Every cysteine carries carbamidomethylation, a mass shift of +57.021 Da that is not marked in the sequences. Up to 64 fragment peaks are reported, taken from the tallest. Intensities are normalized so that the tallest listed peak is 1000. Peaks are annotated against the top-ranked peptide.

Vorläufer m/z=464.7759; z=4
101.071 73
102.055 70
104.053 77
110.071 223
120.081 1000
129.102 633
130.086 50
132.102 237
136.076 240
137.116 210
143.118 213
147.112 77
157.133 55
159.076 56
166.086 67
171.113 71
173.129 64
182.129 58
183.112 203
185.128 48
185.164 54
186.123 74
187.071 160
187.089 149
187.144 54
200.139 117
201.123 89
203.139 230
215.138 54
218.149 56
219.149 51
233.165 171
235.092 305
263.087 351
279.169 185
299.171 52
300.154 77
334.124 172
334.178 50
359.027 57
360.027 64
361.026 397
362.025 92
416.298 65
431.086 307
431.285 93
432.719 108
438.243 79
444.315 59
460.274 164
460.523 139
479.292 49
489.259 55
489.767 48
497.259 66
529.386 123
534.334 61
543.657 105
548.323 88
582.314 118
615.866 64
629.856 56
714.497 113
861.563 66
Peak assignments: 147.11: y1 | 416.30: y3 | 529.39: y4 | 714.50: y6 | 861.56: y7 | 431.29: y7^2 | 543.66: y15^3 | 299.17: b3 | 129.10: y1-H2O | 130.09: y1-NH3 | 615.87: y11-NH3^2 | 438.24: b4-NH3 | 432.72: b9-H2O^2 | 489.26: b10-H2O^2 | 101.07: a1 | 200.14: a2 | 460.27: p-H2O^4 | 460.52: p-NH3^4 | 120.08: F immonium
Peptide matches: {"QVARPGGDTIFGKIIRK": "probable"}
Modified residues: none
Monoisotopic mass: 1855.0792 Da
From protein: Adenosine 5'-monophosphoramidase HINT1 (HINT1, P49773)
Location: 9-25
Organism: Homo sapiens
Measured neutral mass: 1855.074 Da
Residues whose order the peaks leave open: Q1-V2, R4-I10, G12-K13, I15-R16

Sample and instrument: Species of origin: Homo sapiens. Recorded for this sample: material: cell lysate; method: SILAC, Q Exactive; silac pair: MCF-10A vs MCF-7. Precursor fragmentation: HCD.